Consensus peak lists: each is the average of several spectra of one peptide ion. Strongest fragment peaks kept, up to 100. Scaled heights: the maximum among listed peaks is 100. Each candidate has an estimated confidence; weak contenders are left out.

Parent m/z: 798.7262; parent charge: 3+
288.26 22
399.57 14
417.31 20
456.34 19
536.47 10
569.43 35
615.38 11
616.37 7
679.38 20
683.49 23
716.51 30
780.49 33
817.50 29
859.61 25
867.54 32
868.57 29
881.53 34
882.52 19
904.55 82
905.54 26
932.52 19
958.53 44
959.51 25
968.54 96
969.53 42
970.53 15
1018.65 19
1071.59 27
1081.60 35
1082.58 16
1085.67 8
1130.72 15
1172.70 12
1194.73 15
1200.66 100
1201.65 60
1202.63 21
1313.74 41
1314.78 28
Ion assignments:
y2 288.26
y3 417.31
b4 456.34
b9(2+) 536.47
b5 569.43
y5 679.38
b6 683.49
y6 780.49
y7 881.53
y7 M+1 882.52
y15-H2O(2+) 904.55
b8 958.53
b8 M+1 959.51
y8 968.54
y8 M+1 969.53
b9 1071.59
y9 1081.60
y9 M+1 1082.58
y10 1194.73
b10 1200.66
b10 M+1 1201.65
b11 1313.74
b11 M+1 1314.78
Peptide: DRLAINDC(cam)LELLSTTM(ox)DELR (prob. 99%)
Calculated mass: 2393.1567 Da
Matched intensity: 73%
Order taken from the database: D1-A4, D7-C8, M16-D17, L19-R20

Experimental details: The biological material was derived from Zea mays. The experiment used HCD for fragmentation. The fragment scans are low resolution (about ±0.5 m/z).